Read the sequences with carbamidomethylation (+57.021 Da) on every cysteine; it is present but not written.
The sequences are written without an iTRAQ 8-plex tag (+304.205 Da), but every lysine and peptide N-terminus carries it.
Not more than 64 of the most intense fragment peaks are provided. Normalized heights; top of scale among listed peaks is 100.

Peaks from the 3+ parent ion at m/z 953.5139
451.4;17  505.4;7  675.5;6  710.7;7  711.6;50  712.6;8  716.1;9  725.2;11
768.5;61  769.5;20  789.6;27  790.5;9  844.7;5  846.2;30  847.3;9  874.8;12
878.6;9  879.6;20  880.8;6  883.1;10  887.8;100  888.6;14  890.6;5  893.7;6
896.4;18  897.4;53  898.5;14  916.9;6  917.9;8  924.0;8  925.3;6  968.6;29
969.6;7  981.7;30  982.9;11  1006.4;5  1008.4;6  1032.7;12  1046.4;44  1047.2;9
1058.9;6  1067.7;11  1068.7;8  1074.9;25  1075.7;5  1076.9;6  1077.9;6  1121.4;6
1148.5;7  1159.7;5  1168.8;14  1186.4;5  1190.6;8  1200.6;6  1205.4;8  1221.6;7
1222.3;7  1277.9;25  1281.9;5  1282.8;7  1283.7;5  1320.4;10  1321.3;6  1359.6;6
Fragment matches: y1 +K at 451.4, y3 +PY at 711.6, y4 +G at 768.5, y5 +E at 897.4, y6 +A at 968.6, y7 +V at 1067.7, y8 +T at 1168.8, y9 +L at 1281.9, b2 +LS at 505.4, b10(2+) at 675.5, b11(2+) +V at 725.2, b12(2+) +E at 789.6, b13(2+) +L at 846.2, b14(2+) +T at 896.4, b16(2+) +VA at 981.7, b17(2+) +E at 1046.4, b18(2+) +G at 1074.9, y5-18 at 879.6, b11-18(2+) at 716.1, b14-18(2+) at 887.8, y3+i at 712.6, y4+i at 769.5, y5-18+i at 880.8, y5+i at 898.5, y6+i at 969.6, y7+i at 1068.7
Ranking: {"LSISGRDDNSVELTVAEGPYK": 0.99}
Formula: C110[13C]14H204N32[15N]2O42
Monoisotopic mass: 2857.5283 Da
Share of listed intensity explained: 68%
Bonds covered: 11 of 20
From protein: Glucosidase II alpha subunit (Ganab, D3ZAN3)
Position in protein: 128-148

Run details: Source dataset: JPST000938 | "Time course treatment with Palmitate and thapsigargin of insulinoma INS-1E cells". Species sampled: Rattus rattus. Experimental condition: material: INS-1E insulinoma cells; strain: INS-1E. Enzymatic digestion was performed using trypsin. Acquisition details: instrument LTQ Orbitrap Velos, fragmentation CID. Fragment tolerance: 0.5 m/z.